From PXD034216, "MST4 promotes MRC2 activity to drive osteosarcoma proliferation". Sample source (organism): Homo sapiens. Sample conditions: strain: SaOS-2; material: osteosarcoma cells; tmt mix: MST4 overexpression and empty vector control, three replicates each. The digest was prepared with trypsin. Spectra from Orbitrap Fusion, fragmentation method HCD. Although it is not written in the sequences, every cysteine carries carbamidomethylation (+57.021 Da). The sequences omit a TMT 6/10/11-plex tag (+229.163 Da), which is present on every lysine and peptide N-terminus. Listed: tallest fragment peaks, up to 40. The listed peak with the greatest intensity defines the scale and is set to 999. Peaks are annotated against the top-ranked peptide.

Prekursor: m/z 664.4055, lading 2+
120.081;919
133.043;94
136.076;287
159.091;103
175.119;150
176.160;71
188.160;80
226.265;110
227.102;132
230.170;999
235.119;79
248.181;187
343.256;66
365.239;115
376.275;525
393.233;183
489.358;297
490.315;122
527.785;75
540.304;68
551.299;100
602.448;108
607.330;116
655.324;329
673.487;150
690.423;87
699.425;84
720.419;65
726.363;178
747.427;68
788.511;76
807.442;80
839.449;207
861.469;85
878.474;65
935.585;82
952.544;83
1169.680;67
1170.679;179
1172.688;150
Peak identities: 376.28 is y1; 489.36 is y2; 602.45 is y3; 673.49 is y4; 788.51 is y5; 935.59 is y6; 393.23 is b1; 540.30 is b2; 655.32 is b3; 726.36 is b4; 839.45 is b5; 952.54 is b6; 365.24 is a1; 120.08 is immonium F; 136.08 is immonium Y; 230.17 is cleaved tag
Best match: YFDALLK
Certainty: firm, 99%
Runners-up: nothing close
PTMs: only the fixed ones
Calculated mass: 1326.7953 Da
Error: +0.8 ppm
Share of listed intensity explained: 66%
Bonds covered: 6 of 6
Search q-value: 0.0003